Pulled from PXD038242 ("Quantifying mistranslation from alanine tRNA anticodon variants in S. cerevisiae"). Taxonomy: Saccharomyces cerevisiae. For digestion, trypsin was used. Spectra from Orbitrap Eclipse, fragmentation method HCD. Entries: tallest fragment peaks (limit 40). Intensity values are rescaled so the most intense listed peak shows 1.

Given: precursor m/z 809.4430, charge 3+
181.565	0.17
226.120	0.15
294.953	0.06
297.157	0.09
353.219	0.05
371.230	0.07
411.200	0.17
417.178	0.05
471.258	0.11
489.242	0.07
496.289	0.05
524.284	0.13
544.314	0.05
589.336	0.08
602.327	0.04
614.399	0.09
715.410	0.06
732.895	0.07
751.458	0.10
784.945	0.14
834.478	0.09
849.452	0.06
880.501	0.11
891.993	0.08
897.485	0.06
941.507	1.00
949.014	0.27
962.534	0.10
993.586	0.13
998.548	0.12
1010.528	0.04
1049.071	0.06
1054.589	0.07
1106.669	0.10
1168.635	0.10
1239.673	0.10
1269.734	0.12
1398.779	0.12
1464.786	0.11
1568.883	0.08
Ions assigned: 489.242: y4, 602.327: y5 +I, 715.410: y6 +L, 941.507: y8 +PE, 471.258: y8^2, 1054.589: y9 +I, 1168.635: y10 +N, 1239.673: y11 +A, 1464.786: y13 +PQ, 732.895: y13^2, 371.230: b3 +K[Acetyl]SL, 589.336: b5 +FA, 849.452: b7 +PY, 962.534: b8 +L, 353.219: b3-18, 226.120: int PQ, 297.157: int PQA, 411.200: int PQAN, 524.284: int PQANI
Leading candidate: K[Acetyl]SLFAPYLPQANIPELIQEGR
P(correct): 98%
Other possibilities: none found
PTMs: acetylation on K1
Elemental formula: C112H176N28O32
Precursor mass error: +2.7 ppm
Intensity explained: 56%
Cleavages seen: 11 of 20
Species: Saccharomyces cerevisiae
Measured neutral mass: 2425.307 Da
Order not fixed by the main ion series: K1-L3, F4-A5, P6-Y7, P9-Q10, P14-E15, Q18-R21